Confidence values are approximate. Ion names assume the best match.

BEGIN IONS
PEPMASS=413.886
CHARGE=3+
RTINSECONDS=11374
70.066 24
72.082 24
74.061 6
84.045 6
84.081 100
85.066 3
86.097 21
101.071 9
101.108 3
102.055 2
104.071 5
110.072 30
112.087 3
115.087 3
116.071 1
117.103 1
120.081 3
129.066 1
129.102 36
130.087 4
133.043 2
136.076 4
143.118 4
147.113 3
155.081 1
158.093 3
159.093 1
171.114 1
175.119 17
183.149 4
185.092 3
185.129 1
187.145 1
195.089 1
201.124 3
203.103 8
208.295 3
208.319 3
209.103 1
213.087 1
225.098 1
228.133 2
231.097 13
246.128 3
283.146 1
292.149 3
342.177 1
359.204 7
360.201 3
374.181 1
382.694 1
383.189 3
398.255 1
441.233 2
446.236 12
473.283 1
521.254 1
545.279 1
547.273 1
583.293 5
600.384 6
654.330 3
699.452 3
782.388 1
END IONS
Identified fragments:
* 70.066 = Imm-P
* 72.082 = Imm-V
* 74.061 = Imm-T
* 84.045 = Imm-E-H2O
* 84.081 = Imm-K-NH3
* 101.071 = Imm-Q
* 101.108 = a1
* 102.055 = Imm-E
* 110.072 = Imm-H
* 112.087 = Imm-R-NH3
* 158.093 = y1-NH3
* 175.119 = y1
* 283.146 = y5-H2O^2
* 292.149 = y5^2
* 342.177 = y3-NH3
* 359.204 = y3
* 382.694 = y7-H2O^2
* 383.189 = y7-NH3^2
* 441.233 = b8^2
* 446.236 = y4
* 547.273 = y10-H2O^2
* 583.293 = y5
* 654.330 = y6
* 782.388 = y7
Likeliest peptide: KTEVQAHSPSR
Reliability: 99%
Modifications: none
Formula: C51H86N18O18
Theoretical neutral mass: 1238.6367 Da
Matched intensity: 62%
Backbone bonds with an ion: 6 of 10
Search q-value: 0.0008
From protein: Microtubule-associated protein (MAP2, A0ABI7YUH5)
Position in protein: 1647-1657
Species: Felis catus
Precursor neutral mass: 1238.636 Da

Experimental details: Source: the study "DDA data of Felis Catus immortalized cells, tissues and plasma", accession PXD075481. The sample was sourced from Felis catus. Sample conditions: material: brain tissue; health: healthy. The proteins underwent trypsin digestion. Which instrument and fragmentation? Q Exactive HF and HCD.